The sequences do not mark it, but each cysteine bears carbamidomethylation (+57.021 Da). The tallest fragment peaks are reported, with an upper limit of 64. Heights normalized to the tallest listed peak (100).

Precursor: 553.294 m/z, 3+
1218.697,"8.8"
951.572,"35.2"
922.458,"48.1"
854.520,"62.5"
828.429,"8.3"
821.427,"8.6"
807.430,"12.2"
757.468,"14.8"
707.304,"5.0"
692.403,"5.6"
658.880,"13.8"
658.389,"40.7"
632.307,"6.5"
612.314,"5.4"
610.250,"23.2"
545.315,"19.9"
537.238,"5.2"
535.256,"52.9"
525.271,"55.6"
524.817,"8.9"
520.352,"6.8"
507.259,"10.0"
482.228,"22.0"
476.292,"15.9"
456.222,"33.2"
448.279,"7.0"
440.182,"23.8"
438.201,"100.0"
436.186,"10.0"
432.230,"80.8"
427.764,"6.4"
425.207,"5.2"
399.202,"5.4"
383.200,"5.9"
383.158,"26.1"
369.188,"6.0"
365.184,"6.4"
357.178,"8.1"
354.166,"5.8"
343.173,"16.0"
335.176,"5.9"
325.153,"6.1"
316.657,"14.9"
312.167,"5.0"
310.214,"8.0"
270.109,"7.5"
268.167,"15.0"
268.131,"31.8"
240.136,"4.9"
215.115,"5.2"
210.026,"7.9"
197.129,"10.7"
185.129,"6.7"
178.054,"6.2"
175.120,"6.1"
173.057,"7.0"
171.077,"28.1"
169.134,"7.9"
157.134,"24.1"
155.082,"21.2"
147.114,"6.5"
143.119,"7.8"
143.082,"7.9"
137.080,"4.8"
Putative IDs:
- GDP[Oxidation]GPP[Oxidation]GPPPVILPGMK [possible]
- GDPGP[Oxidation]P[Oxidation]GPPPVILPGMK [unlikely]
Neutral mass: 1656.860 Da
Explained peaks, taking the likeliest candidate:
147.114 → y1
173.057 → b2
268.131 → int P[Oxidation]GP
268.167 → int LPG
310.214 → int PVI
325.153 → int GPP[Oxidation]G
335.176 → y3
365.184 → int PP[Oxidation]GP
383.158 → int DP[Oxidation]GP
427.764 → y8^2
432.230 → y4
438.201 → int P[Oxidation]GPP[Oxidation]G
440.182 → b5
476.292 → y9^2
520.352 → int PPVIL
524.817 → y10^2
535.256 → int P[Oxidation]GPP[Oxidation]GP
545.315 → y5
610.250 → b7
707.304 → b8
757.468 → y7
854.520 → y8
951.572 → y9
1218.697 → y12

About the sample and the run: This one is from Homo sapiens. The enzyme used for digestion was trypsin. Tandem mass spectra were obtained on Orbitrap Fusion Lumos by means of HCD fragmentation.